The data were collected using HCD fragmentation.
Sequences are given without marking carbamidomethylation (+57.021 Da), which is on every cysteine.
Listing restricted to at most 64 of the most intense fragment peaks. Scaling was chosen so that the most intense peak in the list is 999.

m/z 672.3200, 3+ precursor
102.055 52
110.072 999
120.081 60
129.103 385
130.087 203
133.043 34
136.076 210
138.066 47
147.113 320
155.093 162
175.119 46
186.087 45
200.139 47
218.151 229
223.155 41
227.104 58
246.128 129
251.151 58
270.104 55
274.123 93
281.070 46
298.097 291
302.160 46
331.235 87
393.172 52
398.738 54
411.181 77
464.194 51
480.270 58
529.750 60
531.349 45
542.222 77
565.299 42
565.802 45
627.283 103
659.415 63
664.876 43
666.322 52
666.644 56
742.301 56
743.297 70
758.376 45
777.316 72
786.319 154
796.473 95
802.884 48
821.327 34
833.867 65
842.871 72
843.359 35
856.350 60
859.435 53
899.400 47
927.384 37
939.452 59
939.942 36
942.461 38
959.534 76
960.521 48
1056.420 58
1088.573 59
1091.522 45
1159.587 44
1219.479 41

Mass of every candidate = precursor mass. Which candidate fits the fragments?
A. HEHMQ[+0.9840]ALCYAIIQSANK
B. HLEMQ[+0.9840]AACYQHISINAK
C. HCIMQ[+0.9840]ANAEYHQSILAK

C: HCIMQ[+0.9840]ANAEYHQSILAK. A count of matched b and y ions gives 2 for A, 5 for B and 25 for C.

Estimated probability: 0.95
Alternatives: HCIMQAN[+0.9840]AEYHQSILAK, 0.05
Explained peaks under the best match: 110.072 [imm H]; 129.103 [y1-18]; 147.113 [y1]; 298.097 [b2]; 218.151 [y2]; 136.076 [imm Y]; 130.087 [y1-17]; 786.319 [b13^2]; 246.128 [int. CI-28]; 796.473 [y7]; 274.123 [int. CI]; 331.235 [y3]; 411.181 [b3]; 542.222 [b4]; 959.534 [y8]; 777.316 [b13-18^2]; 842.871 [b14^2]; 833.867 [b14-18^2]; 659.415 [y6]; 856.350 [b7]; 1088.573 [y9]; 939.452 [y16^2]; 480.270 [y8^2]; 1056.420 [b9]; 666.644 [p-17^3]; 742.301 [b6]; 270.104 [a2]; 398.738 [y7^2]; 859.435 [y15^2]; 393.172 [b3-18]; 666.322 [p-18^3]; 102.055 [imm E]; 464.194 [b8^2]; 802.884 [y14^2]; 899.400 [b15^2]; 200.139 [y2-18]; 531.349 [y5]; 186.087 [int. AN]; 1219.479 [b10]; 927.384 [b8]; 133.043 [imm C(cam)]